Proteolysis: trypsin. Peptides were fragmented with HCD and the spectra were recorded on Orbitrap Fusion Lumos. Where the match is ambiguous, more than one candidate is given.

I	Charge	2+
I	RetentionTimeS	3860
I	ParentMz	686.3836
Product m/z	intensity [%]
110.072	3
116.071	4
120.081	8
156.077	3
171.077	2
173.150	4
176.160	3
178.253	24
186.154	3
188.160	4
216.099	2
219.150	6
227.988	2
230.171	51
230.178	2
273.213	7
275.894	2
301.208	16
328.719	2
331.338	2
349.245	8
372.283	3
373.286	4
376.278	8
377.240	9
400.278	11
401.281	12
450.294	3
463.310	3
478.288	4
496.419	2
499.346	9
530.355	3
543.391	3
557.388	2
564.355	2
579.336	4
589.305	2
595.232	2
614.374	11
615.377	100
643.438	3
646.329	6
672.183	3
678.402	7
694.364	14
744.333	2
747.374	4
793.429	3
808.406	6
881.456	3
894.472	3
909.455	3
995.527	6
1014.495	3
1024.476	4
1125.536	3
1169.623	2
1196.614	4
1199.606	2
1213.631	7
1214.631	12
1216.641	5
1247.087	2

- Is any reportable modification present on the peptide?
  Yes, this peptide carries a TMT 6/10/11-plex tag on the N-terminus, deamidation on N4 and a TMT 6/10/11-plex tag on K8.

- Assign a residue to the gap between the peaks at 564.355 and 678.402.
  The gap amounts to 114.047; the matching residue is asparagine (N) at residue mass 114.043.

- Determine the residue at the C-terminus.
  That is lysine (K).

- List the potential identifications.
  [TMT6plex]-FTTN[Deamidated]NTSK[TMT6plex] - confident, 99%

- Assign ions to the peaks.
  376.278 -> y1, 463.310 -> y2, 564.355 -> y3, 678.402 -> y4, 793.429 -> y5, 894.472 -> y6, 995.527 -> y7, 377.240 -> b1, 478.288 -> b2, 579.336 -> b3, 694.364 -> b4, 808.406 -> b5, 909.455 -> b6, 349.245 -> a1, 450.294 -> a2, 881.456 -> a6, 120.081 -> imm(F), 230.171 -> tag ion

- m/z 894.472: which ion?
  The ion at m/z 894.472 is y6, corresponding to the last 6 residues (TNNTSK), charge 1+.

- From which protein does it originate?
  Nucleotide sugar dehydrogenase (Dhaf_4504, B8FWK7), residues 186 to 193.